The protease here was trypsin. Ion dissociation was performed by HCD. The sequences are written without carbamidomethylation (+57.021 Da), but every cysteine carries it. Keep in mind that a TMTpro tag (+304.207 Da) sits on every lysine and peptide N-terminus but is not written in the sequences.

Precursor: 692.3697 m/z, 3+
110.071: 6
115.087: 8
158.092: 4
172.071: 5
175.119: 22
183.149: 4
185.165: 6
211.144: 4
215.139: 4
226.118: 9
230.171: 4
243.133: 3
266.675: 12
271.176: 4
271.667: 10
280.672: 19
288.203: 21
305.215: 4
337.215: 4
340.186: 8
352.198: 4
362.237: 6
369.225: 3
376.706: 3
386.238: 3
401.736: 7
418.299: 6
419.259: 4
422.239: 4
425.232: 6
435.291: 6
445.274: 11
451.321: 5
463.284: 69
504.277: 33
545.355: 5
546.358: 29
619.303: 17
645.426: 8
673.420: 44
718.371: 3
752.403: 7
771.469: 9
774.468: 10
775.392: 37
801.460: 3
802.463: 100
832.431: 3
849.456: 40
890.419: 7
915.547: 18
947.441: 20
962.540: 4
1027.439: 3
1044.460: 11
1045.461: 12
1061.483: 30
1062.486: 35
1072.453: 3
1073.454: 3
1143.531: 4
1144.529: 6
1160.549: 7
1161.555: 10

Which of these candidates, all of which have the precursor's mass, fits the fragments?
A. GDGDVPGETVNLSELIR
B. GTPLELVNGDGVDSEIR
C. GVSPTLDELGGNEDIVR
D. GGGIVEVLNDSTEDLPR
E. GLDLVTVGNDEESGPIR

B, i.e. GTPLELVNGDGVDSEIR. Matched b and y fragment ions: 3 for A, 15 for B, 2 for C, 3 for D and 3 for E.

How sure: 99%
Identified fragments:
158.092,y1-NH3
172.071,internal-NG
175.119,y1
183.149,internal-PL-CO
211.144,internal-PL
215.139,internal-LE-CO
243.133,internal-LE
271.176,y2-NH3
288.203,y2
305.215,intact tag
340.186,internal-PLE
362.237,b1
435.291,a2
445.274,b2-H2O
463.284,b2
504.277,y4
619.303,y5
645.426,a4
673.420,b4
718.371,y6
774.468,a5
775.392,y7
802.463,b5
890.419,y8
915.547,b6
947.441,y9
1044.460,y10-NH3
1045.461,y10-NH3 iso1
1061.483,y10
1062.486,y10 iso1
1143.531,y11-NH3
1160.549,y11